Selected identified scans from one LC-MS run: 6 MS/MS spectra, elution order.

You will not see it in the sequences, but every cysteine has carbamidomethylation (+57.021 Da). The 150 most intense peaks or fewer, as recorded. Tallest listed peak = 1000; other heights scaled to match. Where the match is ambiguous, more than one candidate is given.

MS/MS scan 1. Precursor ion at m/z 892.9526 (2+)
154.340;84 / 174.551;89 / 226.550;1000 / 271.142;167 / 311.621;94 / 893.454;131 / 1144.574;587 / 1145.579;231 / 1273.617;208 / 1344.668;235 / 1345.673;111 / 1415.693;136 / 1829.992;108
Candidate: AAQVAAEPGEQIATICR
Estimated confidence: fairly confident
Close rivals: none
Calculated monoisotopic mass: 1783.8887 Da
Ion assignments: 271.142 b3 | 1144.574 y10 | 1145.579 y10 M+1 | 1273.617 y11 | 1344.668 y12 | 1345.673 y12 M+1 | 1415.693 y13

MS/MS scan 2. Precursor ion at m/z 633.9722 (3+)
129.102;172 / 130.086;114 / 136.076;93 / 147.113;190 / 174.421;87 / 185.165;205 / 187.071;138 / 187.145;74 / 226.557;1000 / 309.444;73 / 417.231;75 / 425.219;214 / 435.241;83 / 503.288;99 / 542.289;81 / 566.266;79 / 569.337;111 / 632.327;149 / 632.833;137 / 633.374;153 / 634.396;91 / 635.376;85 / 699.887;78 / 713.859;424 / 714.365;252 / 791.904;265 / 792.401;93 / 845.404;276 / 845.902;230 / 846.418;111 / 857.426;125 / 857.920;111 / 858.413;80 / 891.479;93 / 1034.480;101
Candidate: GEMGVYLVSDGSNRPYR
Estimated confidence: fairly confident
Close rivals: none
Calculated monoisotopic mass: 1898.8945 Da
Ion assignments: 136.076 imm(Y) | 187.071 b2 | 425.219 y7(2+) | 435.241 y3 | 632.327 y11(2+) | 632.833 y11(2+) M+1 | 713.859 y12(2+) | 714.365 y12(2+) M+1 | 791.904 y14(2+) | 792.401 y14(2+) M+1 | 857.426 y15(2+) | 1034.480 y9-17

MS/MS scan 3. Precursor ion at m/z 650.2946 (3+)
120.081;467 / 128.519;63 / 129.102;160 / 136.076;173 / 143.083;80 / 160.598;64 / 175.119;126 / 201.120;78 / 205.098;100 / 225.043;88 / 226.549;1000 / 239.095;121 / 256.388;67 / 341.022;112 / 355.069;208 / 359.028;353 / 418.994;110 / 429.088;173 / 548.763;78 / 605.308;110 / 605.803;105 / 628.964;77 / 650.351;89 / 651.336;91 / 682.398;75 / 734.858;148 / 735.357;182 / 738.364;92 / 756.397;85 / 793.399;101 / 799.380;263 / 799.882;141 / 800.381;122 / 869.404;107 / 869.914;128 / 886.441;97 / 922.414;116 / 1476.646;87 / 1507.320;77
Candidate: FGM(ox)ECVIYMGAEDVRR
Estimated confidence: fairly confident
Close rivals: none
Calculated monoisotopic mass: 1947.8641 Da
Ion assignments: 120.081 imm(F) | 136.076 imm(Y) | 175.119 y1 | 205.098 b2 | 548.763 y9(2+) | 605.308 y10(2+) | 628.964 prec-64(3+) | 734.858 y12(2+) | 735.357 y12(2+) M+1 | 799.380 y13(2+) | 799.882 y13(2+) M+1 | 800.381 y13(2+) M+2

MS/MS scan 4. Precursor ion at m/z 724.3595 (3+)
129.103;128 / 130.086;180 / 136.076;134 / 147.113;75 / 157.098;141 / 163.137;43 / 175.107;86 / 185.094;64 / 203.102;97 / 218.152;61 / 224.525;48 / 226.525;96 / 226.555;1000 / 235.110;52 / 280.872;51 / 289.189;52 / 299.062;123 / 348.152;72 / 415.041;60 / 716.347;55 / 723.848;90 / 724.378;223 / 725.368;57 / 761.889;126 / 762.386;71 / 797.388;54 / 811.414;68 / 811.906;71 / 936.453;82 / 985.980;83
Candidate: TTPSYVSFSDNERLIGDAAK
Estimated confidence: fairly confident
Close rivals: none
Calculated monoisotopic mass: 2170.0542 Da
Ion assignments: 129.103 y1-18 | 130.086 y1-17 | 136.076 imm(Y) | 147.113 y1 | 175.107 a2 | 185.094 b2-18 | 203.102 b2 | 218.152 y2 | 289.189 y3 | 761.889 y14(2+) | 762.386 y14(2+) M+1 | 811.414 y15(2+) | 936.453 y17(2+)

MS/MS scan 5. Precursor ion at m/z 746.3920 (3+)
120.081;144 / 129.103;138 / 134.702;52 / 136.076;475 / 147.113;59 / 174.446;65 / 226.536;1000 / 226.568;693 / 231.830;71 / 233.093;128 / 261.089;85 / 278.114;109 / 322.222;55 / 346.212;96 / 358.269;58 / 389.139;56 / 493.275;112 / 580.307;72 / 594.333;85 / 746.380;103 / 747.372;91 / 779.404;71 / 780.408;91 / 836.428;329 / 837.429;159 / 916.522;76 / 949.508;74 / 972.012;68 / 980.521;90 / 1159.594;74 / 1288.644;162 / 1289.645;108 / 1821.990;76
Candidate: YNQLLRIEEELGNATFAGAK
Estimated confidence: fairly confident
Close rivals: none
Calculated monoisotopic mass: 2236.1488 Da
Ion assignments: 120.081 imm(F) | 129.103 y1-18 | 136.076 imm(Y) | 147.113 y1 | 261.089 b2-17 | 278.114 b2 | 346.212 y4 | 389.139 b3-17 | 493.275 y5 | 580.307 b9(2+) | 594.333 y6 | 779.404 y8 | 836.428 y9 | 837.429 y9 M+1 | 949.508 y10 | 972.012 y18-17(2+) | 980.521 y18(2+) | 1159.594 b9 | 1288.644 b10 | 1289.645 b10 M+1

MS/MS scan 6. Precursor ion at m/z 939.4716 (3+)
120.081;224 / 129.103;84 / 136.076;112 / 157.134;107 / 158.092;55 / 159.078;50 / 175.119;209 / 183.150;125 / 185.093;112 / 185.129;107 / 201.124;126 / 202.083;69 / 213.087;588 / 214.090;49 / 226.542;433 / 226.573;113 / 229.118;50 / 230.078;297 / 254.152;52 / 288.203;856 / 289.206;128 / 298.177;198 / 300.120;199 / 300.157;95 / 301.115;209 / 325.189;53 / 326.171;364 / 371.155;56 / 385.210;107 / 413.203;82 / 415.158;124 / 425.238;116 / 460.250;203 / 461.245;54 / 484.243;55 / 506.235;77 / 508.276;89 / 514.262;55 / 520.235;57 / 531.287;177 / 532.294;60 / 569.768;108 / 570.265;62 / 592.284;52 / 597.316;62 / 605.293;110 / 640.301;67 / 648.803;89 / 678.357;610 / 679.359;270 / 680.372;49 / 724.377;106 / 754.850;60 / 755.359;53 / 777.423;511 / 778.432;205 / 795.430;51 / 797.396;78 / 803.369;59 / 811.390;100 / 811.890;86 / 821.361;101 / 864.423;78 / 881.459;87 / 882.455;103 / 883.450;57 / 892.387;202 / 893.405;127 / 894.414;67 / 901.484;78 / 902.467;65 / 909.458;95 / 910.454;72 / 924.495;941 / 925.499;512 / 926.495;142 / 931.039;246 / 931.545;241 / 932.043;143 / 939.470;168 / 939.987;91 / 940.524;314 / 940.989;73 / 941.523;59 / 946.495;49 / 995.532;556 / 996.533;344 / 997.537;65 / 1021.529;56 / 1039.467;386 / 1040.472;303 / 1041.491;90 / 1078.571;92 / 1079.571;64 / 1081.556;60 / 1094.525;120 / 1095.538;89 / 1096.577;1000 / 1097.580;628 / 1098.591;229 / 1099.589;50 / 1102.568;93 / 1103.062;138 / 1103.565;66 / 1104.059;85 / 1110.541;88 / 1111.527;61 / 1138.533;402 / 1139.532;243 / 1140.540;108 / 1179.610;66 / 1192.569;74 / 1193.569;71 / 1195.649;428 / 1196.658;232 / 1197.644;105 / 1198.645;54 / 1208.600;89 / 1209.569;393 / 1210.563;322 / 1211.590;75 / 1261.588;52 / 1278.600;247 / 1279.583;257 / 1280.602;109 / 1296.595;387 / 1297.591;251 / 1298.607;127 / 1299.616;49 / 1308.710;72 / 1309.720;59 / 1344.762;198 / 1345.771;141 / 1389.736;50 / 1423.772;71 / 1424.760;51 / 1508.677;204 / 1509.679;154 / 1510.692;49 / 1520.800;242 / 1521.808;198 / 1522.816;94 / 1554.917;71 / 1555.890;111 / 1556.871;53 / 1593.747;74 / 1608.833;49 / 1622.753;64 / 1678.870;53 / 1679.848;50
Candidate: NDANPATHAFVASPDIVTAFVFAGDLR
Estimated confidence: confident
Close rivals: none
Calculated monoisotopic mass: 2815.3929 Da
Ion assignments: 120.081 imm(F) | 158.092 y1-17 | 159.078 int AS | 175.119 y1 | 185.093 int SP | 201.124 int VT | 202.083 a2 | 213.087 int PD | 214.090 int PD M+1 | 229.118 int DI | 230.078 b2 | 288.203 y2 | 289.206 y2 M+1 | 300.120 int SPD | 301.115 b3 | 326.171 int PDI | 371.155 int ASPD | 413.203 int SPDI | 415.158 b4 | 425.238 int PDIV | 460.250 y4 | 514.262 y5-17 | 520.235 b10(2+) | 531.287 y5 | 532.294 y5 M+1 | 569.768 b11(2+) | 570.265 b11(2+) M+1 | 605.293 b12(2+) | 648.803 b13(2+) | 678.357 y6 | 679.359 y6 M+1 | 754.850 b15(2+) | 777.423 y7 | 778.432 y7 M+1 | 795.430 y15-18(2+) | 811.390 b16(2+) | 811.890 b16(2+) M+1 | 821.361 b8 | 892.387 b9 | 924.495 y8 | 925.499 y8 M+1 | 926.495 y8 M+2 | 939.470 prec(3+) | 995.532 y9 | 996.533 y9 M+1 | 997.537 y9 M+2 | 1039.467 b10 | 1040.472 b10 M+1 | 1078.571 y10-18 | 1079.571 y10-18 M+1 | 1096.577 y10 | 1097.580 y10 M+1 | 1098.591 y10 M+2 | 1099.589 y10 M+3 | 1110.541 a11 | 1138.533 b11 | 1139.532 b11 M+1 | 1140.540 b11 M+2 | 1195.649 y11 | 1196.658 y11 M+1 | 1209.569 b12 | 1210.563 b12 M+1 | 1278.600 b13-18 | 1279.583 b13-17 | 1296.595 b13 | 1297.591 b13 M+1 | 1423.772 y13 | 1508.677 b15 | 1509.679 b15 M+1 | 1510.692 b15 M+2 | 1520.800 y14 | 1521.808 y14 M+1 | 1522.816 y14 M+2 | 1678.870 y16

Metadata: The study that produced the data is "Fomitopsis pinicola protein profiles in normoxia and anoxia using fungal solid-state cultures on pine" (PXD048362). Source species: Fomitopsis pinicola. Digestion enzyme: trypsin. What were the spectra measured on? Orbitrap Exploris 480.